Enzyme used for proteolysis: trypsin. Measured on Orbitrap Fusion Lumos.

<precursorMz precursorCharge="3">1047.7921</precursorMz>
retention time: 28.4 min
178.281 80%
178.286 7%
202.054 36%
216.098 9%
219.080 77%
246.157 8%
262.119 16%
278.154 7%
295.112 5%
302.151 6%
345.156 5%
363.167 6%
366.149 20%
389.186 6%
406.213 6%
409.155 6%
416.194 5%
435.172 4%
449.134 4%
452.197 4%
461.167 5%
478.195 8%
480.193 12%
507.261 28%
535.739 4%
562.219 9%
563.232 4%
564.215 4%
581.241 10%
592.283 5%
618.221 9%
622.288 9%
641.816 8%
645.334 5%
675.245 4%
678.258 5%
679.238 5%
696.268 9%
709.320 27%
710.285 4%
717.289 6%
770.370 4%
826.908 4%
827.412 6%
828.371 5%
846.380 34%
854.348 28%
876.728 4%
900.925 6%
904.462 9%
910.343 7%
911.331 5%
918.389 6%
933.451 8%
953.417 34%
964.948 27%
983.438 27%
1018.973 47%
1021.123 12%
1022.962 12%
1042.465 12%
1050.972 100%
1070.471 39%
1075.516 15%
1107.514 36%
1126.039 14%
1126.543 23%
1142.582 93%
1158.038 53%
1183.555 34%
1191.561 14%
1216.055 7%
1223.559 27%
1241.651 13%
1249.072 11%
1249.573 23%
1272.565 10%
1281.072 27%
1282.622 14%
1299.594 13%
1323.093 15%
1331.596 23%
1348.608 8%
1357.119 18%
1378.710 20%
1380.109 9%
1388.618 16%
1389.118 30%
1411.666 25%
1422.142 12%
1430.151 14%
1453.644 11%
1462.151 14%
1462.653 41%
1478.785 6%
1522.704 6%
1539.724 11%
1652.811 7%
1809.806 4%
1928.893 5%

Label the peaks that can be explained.
int. NT = 216.10; b2+ = 219.08; int. FN = 262.12; y2+ = 278.15; int. M[Oxidation]F = 295.11; b3-CH4SO+ = 302.15; int. FNT-H2O = 345.16; int. FNT = 363.17; b3+ = 366.15; y3-NH3+ = 389.19; y3+ = 406.21; int. M[Oxidation]FN = 409.16; b4-CH4SO+ = 416.19; int. GDEM[Oxidation] = 449.13; a4+ = 452.20; int. FNTD = 478.20; b4+ = 480.19; y4+ = 507.26; y9++ = 535.74; b5-H2O+ = 563.23; b5-NH3+ = 564.22; b5+ = 581.24; y10++ = 592.28; y5+ = 622.29; y11++ = 641.82; b6-H2O+ = 678.26; b6-NH3+ = 679.24; b6+ = 696.27; y6+ = 709.32; y13++ = 770.37; y14++ = 826.91; y14++ M+1 = 827.41; y7-H2O+ = 828.37; y7+ = 846.38; b8-H2O+ = 910.34; b8-NH3+ = 911.33; y16++ = 964.95; y8+ = 983.44; y18-CH4SO++ = 1018.97; y18-NH3++ = 1042.47; y18++ = 1050.97; y9+ = 1070.47; y19-CH4SO++ = 1075.52; y19++ = 1107.51; y20-CH4SO++ = 1126.04; y20-CH4SO++ M+1 = 1126.54; y20++ = 1158.04; y10+ = 1183.56; y21-CH4SO++ = 1191.56; y21++ = 1223.56; y22-CH4SO++ = 1249.07; y22-CH4SO++ M+1 = 1249.57; y22-NH3++ = 1272.57; y22++ = 1281.07; y11+ = 1282.62; y23-CH4SO++ = 1299.59; y23-NH3++ = 1323.09; y23++ = 1331.60; y24-NH3++ = 1380.11; y24++ = 1388.62; y24++ M+1 = 1389.12; y12+ = 1411.67; y25-CH4SO++ = 1430.15; y25-NH3++ = 1453.64; y25++ = 1462.15; y25++ M+1 = 1462.65; y13-NH3+ = 1522.70; y13+ = 1539.72; y14+ = 1652.81; y16+ = 1928.89

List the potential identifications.
1. AM[Oxidation]FNTDMTIGDEM[Oxidation]LQEVLSHHSDTQMK | very high, 99%

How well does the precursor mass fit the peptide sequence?
Compared with the calculated m/z (1047.7926), the error amounts to -0.5 ppm.

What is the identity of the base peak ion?
The identity of the m/z 1050.972 peak is y18++: the last 18 residues (GDEMLQEVLSHHSDTQMK), charge 2+.